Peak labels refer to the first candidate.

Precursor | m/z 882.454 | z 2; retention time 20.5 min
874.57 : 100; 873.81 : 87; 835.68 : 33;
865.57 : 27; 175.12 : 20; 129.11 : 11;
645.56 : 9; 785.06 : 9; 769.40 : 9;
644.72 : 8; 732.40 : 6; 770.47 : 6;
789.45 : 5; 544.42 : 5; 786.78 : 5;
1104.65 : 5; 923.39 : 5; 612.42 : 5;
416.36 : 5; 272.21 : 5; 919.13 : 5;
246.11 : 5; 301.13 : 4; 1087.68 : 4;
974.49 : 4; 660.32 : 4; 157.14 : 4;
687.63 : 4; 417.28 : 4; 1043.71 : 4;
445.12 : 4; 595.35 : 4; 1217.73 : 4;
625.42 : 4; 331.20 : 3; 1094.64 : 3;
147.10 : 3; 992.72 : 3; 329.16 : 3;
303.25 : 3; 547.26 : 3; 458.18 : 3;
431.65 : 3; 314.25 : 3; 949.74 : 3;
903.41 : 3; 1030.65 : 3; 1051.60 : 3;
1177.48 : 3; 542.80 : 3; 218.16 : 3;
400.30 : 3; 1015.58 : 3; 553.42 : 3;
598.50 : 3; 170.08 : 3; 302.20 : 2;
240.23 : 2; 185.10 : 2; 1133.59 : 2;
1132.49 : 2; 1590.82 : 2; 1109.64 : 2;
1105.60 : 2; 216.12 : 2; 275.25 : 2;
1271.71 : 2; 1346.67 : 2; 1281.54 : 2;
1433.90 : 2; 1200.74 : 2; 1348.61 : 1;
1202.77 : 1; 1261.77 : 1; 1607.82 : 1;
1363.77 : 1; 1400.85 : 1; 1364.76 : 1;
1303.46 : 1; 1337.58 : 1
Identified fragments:
175.12 → y1
331.20 → y2
612.42 → y5
1104.65 → y9
1217.73 → y10
246.11 → b2
547.26 → b5
660.32 → b6
1015.58 → b9
1346.67 → b12
157.14 → y1-18
314.25 → y2-17
400.30 → y3-18
595.35 → y5-17
732.40 → y6-17
974.49 → y8-17
1087.68 → y9-17
1271.71 → y11-17
329.16 → b3-18
458.18 → b4-18
218.16 → a2
873.81 → prec-18^2
1105.60 → y9 M+1
First choice: NMTEALLELHGHSRR (secure)
Mods: none; Explained intensity: 34%; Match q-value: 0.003; Precursor neutral mass: 1762.893 Da

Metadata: Organism(s): Mus musculus. Sample conditions: strain: TX1072 female embryonic stem cell line or derived clone; material: embryonic stem cell nuclear extract; extract: anti-FLAG immunoprecipitation, on-bead digest. The peptides result from digestion with trypsin. Instrument used: Orbitrap Fusion. Fragmentation used: HCD. Fragment tolerance: 0.5 m/z.